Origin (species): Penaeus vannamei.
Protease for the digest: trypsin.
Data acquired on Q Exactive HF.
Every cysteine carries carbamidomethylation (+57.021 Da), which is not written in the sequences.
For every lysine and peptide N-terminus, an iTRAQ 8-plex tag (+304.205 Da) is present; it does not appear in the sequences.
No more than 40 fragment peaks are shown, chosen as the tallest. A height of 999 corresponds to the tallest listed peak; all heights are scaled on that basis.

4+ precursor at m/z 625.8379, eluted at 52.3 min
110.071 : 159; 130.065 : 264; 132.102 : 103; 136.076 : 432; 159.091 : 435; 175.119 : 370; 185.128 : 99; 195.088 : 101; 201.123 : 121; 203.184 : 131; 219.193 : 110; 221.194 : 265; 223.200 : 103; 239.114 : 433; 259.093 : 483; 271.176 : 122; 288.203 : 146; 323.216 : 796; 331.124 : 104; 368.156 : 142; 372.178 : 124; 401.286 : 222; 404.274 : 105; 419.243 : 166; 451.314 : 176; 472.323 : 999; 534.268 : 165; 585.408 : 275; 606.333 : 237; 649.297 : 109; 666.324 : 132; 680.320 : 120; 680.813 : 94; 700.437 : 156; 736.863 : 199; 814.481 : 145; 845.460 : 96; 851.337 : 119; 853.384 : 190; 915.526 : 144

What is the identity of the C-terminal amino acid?
R, that is, arginine.

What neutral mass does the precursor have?
Computed: 2499.322 Da. Method: (m/z − 1.00728) × 4.

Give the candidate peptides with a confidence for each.
THENWNSWLLTNDIALIR (prob. 99%)

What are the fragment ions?
472.323 [y4]; 159.091 [imm. W]; 175.119 [y1]; 585.408 [y5]; 401.286 [y3]; 736.863 [b9++]; 110.071 [imm. H]; 700.437 [y6]; 288.203 [y2]; 814.481 [y7]; 915.526 [y8]; 271.176 [y2-NH3]; 680.320 [b8++]; 331.124 [internal TND]

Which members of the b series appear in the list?
b8 and b9.

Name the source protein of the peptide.
Chymotrypsin BI (Q00871), residues 120 to 137 (shared; other genes: 1).